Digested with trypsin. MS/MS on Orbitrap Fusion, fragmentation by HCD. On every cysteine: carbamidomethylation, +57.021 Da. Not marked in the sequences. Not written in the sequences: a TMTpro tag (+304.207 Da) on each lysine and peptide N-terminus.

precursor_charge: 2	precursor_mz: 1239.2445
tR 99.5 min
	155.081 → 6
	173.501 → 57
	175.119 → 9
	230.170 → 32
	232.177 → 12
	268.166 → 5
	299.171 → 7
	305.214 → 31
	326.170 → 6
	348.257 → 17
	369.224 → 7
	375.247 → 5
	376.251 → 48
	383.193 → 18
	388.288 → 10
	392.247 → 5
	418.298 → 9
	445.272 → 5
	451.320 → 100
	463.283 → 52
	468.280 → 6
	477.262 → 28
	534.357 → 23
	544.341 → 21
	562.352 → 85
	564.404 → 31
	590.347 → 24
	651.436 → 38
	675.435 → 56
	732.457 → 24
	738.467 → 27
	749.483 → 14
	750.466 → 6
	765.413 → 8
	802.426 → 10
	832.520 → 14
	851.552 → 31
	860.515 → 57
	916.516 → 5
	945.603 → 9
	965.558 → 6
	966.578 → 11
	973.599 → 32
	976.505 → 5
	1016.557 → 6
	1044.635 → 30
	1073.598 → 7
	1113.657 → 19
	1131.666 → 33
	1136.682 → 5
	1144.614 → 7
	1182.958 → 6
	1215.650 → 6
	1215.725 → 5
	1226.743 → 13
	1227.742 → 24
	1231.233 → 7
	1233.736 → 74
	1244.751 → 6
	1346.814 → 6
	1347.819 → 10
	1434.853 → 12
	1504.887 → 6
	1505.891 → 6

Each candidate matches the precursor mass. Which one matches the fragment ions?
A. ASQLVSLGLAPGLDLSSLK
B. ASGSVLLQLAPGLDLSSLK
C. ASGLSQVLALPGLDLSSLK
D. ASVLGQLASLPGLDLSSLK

D, which is ASVLGQLASLPGLDLSSLK. The matched b and y ions number 11 for A, 11 for B, 13 for C and 20 for D.

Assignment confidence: firm, 99%
Fragment ions: internal PG at 155.081, internal LPG at 268.166, internal LGQ at 299.171, whole tag at 305.214, a_1 at 348.257, b_1 at 376.251, internal PGLD at 383.193, b_2-H2O at 445.272, y_1 at 451.320, b_2 at 463.283, a_3 at 534.357, b_3-H2O at 544.341, b_3 at 562.352, y_2 at 564.404, y_3 at 651.436, b_4 at 675.435, b_5 at 732.457, y_4 at 738.467, a_6 at 832.520, y_5 at 851.552, b_6 at 860.515, a_7 at 945.603, y_6 at 966.578, b_7 at 973.599, b_8 at 1044.635, b_9-H2O at 1113.657, b_9 at 1131.666, y_8 at 1136.682, y_9-H2O at 1215.725, b_10-H2O at 1226.743, y_9 at 1233.736, b_10 at 1244.751, y_10 at 1346.814, y_10 isotope at 1347.819, y_12 at 1504.887, y_12 isotope at 1505.891